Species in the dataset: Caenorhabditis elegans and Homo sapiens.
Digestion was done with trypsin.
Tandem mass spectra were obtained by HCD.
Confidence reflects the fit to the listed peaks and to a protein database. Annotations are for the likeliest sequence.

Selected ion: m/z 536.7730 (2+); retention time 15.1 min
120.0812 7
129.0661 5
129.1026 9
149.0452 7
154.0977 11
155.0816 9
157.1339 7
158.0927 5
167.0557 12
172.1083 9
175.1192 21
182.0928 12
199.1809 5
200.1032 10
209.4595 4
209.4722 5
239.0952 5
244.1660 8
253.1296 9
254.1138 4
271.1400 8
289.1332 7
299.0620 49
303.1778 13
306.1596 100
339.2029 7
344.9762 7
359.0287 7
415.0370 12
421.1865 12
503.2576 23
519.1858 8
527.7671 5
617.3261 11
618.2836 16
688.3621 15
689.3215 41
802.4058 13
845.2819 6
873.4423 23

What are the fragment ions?
y1 +R (175.1192), y2 +Q (303.1778), y4 +AE (503.2576), y5 +D (618.2836), y6 +A (689.3215), y7 +I (802.4058), y8 +A (873.4423), b2 +QA (200.1032), b3 +A (271.1400), y1-NH3 (158.0927), b2-H2O (182.0928), b3-H2O (253.1296), b3-NH3 (254.1138), a2 (172.1083), precursor-H2O 2+ (527.7671)

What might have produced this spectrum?
  QAAIADAEQR (99%)

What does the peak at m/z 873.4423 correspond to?
The ion y8 accounts for m/z 873.4423: the last 8 residues (AIADAEQR), charge 1+.

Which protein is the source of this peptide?
Keratin, type II cytoskeletal 6A (KRT6A, P02538, Homo sapiens), residues 406 to 415 (not unique: other genes encoding it, 2).